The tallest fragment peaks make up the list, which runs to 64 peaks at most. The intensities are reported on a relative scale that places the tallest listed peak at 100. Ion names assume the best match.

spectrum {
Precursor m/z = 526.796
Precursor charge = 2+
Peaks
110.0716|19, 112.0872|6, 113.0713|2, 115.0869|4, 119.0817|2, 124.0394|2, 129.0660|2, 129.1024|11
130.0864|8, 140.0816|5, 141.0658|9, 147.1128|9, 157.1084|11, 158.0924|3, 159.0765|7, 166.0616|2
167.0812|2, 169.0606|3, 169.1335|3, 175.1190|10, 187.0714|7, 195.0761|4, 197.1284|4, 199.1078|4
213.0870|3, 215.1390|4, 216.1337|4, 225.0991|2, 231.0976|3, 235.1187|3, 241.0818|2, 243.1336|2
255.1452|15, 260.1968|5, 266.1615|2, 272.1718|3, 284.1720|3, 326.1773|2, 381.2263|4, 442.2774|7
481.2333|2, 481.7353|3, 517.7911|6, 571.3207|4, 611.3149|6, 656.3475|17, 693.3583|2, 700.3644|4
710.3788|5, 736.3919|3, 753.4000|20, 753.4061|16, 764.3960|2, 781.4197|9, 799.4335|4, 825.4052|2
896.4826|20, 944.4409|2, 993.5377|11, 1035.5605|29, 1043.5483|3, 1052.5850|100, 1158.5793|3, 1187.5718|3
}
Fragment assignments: 112.0872 is imm(R-17), 157.1084 is y1-18, 158.0924 is y1-17, 175.1190 is y1, 255.1452 is y2-17, 272.1718 is y2, 442.2774 is y4, 517.7911 is precursor-18(2+), 571.3207 is y5, 611.3149 is b5, 693.3583 is b6-17, 700.3644 is y6, 710.3788 is b6, 764.3960 is b7-17, 781.4197 is b7, 799.4335 is y7, 896.4826 is y8, 1052.5850 is precursor
ID: RPVEEVAPR (secure)
Formula: C45H77N15O14; Calculated mass: 1051.5774 Da; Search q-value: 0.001; Measured neutral mass: 1051.577 Da

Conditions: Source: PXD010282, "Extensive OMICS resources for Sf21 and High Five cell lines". The study's record names Spodoptera frugiperda and Trichoplusia ni. Sample details: strain: Sf21; material: cells; extract: tryptic peptides, high pH reversed-phase prefractionated; method: MaxQuant Andromeda peak list, HCD FTMS. Enzyme: trypsin. Where isotope peaks gave a fragment's charge, it was converted to its singly charged m/z.